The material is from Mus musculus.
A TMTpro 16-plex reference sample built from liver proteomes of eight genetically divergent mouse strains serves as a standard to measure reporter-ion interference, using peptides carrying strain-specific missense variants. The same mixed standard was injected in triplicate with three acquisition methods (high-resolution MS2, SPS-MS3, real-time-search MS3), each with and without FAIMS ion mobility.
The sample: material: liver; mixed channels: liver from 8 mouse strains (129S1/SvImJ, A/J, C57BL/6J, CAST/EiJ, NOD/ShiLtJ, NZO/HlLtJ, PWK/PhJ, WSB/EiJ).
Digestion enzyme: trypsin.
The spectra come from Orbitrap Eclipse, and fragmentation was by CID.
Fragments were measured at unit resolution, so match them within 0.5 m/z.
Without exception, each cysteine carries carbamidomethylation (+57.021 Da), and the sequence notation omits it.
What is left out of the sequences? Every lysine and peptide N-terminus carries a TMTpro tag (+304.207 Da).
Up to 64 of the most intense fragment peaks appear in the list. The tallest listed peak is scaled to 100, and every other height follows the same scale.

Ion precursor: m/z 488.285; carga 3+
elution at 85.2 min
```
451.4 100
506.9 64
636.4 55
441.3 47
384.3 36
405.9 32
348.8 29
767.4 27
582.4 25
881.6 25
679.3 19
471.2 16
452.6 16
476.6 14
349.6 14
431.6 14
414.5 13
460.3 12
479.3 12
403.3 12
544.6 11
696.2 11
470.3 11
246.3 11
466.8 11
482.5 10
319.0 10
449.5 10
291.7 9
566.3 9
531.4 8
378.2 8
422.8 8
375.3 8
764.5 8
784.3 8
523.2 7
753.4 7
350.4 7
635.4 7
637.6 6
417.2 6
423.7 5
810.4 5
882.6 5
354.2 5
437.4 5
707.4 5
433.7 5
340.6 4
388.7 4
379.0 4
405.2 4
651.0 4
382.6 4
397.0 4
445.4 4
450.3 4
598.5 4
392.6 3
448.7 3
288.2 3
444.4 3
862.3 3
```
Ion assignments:
y1 +K 451.4
y2 +M 582.4
y2 2+ 291.7
y3 +N 696.2
y3 2+ 348.8
y4 2+ +M 414.5
y5 2+ +L 471.2
b2 +FA 523.2
b3 +L 636.4
b4 +M 767.4
b4 2+ 384.3
b5 +N 881.6
b5 2+ 441.3
y3-NH3 679.3
parent-H2O 3+ 482.5
b3 iso1 637.6
b5 iso1 882.6
Leading candidate: FALMNMK
How sure: 99%
Chemical formula: C54[13C]14H113N11[15N]4O15S2 | Monoisotopic mass: 1461.8333 Da | Explained intensity: 51% | Bond coverage: 5 of 6 | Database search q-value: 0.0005 | Measured neutral mass: 1461.833 Da | Stretches of unproven order: F1-A2